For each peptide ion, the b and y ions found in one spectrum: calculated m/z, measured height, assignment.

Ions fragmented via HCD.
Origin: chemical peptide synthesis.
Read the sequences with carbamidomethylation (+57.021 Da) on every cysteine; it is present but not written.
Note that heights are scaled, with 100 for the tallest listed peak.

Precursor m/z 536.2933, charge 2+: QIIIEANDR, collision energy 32
175.119	18 [y1]
242.150	21 [b2]
290.146	2 [y2]
355.234	7 [b3]
359.180	3 [y6++]
404.189	6 [y3]
415.722	1 [y7++]
468.318	1 [b4]
475.226	42 [y4]
604.269	78 [y5]
717.353	82 [y6]
830.437	100 [y7]
897.468	1 [b8]
943.521	4 [y8]

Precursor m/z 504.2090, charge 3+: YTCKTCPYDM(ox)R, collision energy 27
175.119	3 [y1]
265.118	22 [b2]
322.154	32 [y2]
327.649	1 [b5++]
349.152	25 [y5++]
407.665	6 [b6++]
425.149	2 [b3]
429.168	3 [y6++]
437.181	17 [y3]
456.191	2 [b7++]
479.691	1 [y7++]
537.723	1 [b8++]
543.739	15 [y8++]
553.244	2 [b4]
595.236	3 [b9++]
600.245	11 [y4]
623.754	100 [y9++]
654.292	3 [b5]
674.278	97 [y10++]
697.297	47 [y5]
814.322	7 [b6]
857.328	10 [y6]
958.376	16 [y7]
1086.471	3 [y8]

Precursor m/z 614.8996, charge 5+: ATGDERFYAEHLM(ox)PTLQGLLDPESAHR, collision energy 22
173.092	58 [b2]
175.119	7 [y1]
345.140	5 [b4]
348.675	100 [y6++]
406.188	43 [y7++]
408.211	12 [y11+++]
445.905	4 [y12+++]
462.730	48 [y8++]
470.247	10 [y4]
511.939	7 [y14+++]
519.272	7 [y9++]
547.783	69 [y10++]
579.263	34 [b15+++]
599.290	11 [y5]
611.812	39 [y11++]
616.958	7 [b16+++]
644.332	6 [y17+++]
659.644	11 [b17+++]
668.354	16 [y12++]
678.651	29 [b18+++]
696.342	71 [y6]
769.341	14 [b13++]
792.383	7 [b21+++]
811.369	29 [y7]
868.391	15 [b15++]
924.453	10 [y8]
924.933	21 [b16++]
988.962	8 [b17++]
1017.473	23 [b18++]

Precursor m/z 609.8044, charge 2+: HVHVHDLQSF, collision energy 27
166.086	13 [y1]
237.135	29 [b2]
253.118	15 [y2]
363.178	21 [b6++]
374.194	6 [b3]
419.720	16 [b7++]
473.262	5 [b4]
483.749	59 [b8++]
527.265	31 [b9++]
610.321	100 [b5]
725.348	7 [b6]
746.347	10 [y6]
838.432	18 [b7]
966.490	11 [b8]
982.474	21 [y8]

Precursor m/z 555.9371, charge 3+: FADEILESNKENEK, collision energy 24
147.113	3 [y1]
219.113	23 [b2]
276.155	1 [y2]
334.140	4 [b3]
381.193	1 [y6++]
390.198	1 [y3]
424.709	2 [y7++]
463.182	2 [b4]
489.230	2 [y8++]
519.241	1 [y4]
545.772	10 [y9++]
576.266	1 [b5]
602.314	10 [y10++]
647.336	1 [y5]
666.836	12 [y11++]
724.349	100 [y12++]
759.868	49 [y13++]
761.379	3 [y6]
848.411	3 [y7]
977.453	4 [y8]
1090.537	3 [y9]
1203.622	1 [y10]

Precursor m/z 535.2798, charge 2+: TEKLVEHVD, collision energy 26
134.045	1 [y1]
231.098	34 [b2]
233.113	24 [y2]
359.193	10 [b3]
370.172	17 [y3]
419.227	100 [b7++]
420.235	68 [y7++]
468.761	66 [b8++]
472.277	21 [b4]
484.756	12 [y8++]
499.215	23 [y4]
571.345	14 [b5]
598.283	36 [y5]
700.388	12 [b6]
711.367	47 [y6]
837.446	37 [b7]
839.462	45 [y7]
968.505	2 [y8]